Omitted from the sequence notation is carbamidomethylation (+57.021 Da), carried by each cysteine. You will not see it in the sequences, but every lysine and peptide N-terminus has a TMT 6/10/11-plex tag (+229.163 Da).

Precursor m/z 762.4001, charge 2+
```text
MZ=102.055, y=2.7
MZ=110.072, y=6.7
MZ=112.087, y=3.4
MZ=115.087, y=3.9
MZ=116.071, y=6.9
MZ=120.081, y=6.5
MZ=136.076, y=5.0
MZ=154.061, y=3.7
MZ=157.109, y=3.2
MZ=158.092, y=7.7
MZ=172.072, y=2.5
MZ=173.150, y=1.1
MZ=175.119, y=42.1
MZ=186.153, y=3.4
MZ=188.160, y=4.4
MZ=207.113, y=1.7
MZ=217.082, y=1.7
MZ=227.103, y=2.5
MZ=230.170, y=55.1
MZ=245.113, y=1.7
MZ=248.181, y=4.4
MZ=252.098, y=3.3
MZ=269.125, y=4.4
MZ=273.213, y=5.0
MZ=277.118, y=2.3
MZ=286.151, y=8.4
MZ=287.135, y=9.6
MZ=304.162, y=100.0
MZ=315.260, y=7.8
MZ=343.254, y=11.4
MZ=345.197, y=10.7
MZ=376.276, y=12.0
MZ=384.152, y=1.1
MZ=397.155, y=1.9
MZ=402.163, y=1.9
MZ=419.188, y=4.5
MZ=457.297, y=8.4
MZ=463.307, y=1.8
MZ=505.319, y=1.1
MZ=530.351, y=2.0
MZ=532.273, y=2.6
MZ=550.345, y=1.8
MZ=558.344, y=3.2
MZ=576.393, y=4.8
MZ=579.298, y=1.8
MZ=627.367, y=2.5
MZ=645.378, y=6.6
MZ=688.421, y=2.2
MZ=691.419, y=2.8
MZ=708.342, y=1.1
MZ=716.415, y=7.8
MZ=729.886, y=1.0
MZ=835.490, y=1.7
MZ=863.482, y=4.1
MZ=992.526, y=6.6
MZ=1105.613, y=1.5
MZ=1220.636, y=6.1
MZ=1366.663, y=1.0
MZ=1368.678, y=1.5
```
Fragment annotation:
175.12	y1+ +R
304.16	y2+ +E
419.19	y3+ +N[Deamidated]
532.27	y4+ +L
343.25	b1+ +I
457.30	b2+ +N
558.34	b3+ +T
645.38	b4+ +S
716.42	b5+ +A
863.48	b6+ +F
992.53	b7+ +E
1105.61	b8+ +L
1220.64	b9+ +N[Deamidated]
157.11	y1-H2O+
158.09	y1-NH3+
286.15	y2-H2O+
287.14	y2-NH3+
402.16	y3-NH3+
627.37	b4-H2O+
315.26	a1+
530.35	a3+
688.42	a5+
835.49	a6+
277.12	internal-FE
102.06	E immonium
112.09	R-NH3 immonium
120.08	F immonium
230.17	tag ion
First choice: INTSAFELN[Deamidated]ER
Estimated confidence: very high
Could also be: -
Modifications: deamidation on N9
Explained intensity: 75%
Cleavages seen: 10 of 10
Protein: Titin (Ttn, A2ASS6)
Protein positions: 33125-33135
Protein's organism: Mus musculus
Precursor neutral mass: 1522.786 Da
Residues whose order the peaks leave open: none

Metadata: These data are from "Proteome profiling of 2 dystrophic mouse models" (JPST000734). Sample source (organism): Mus musculus. The sample: strain: C57BL/6 background; material: tibialis anterior muscle; health: mixed: healthy and Duchenne muscular dystrophy models; time: 80 weeks of age; multiplexed genotypes: wild type, mdx, mdx52 (3 mice each); fraction: IEF fraction 19. The digestion used trypsin. How were the spectra acquired? On Q Exactive, using HCD.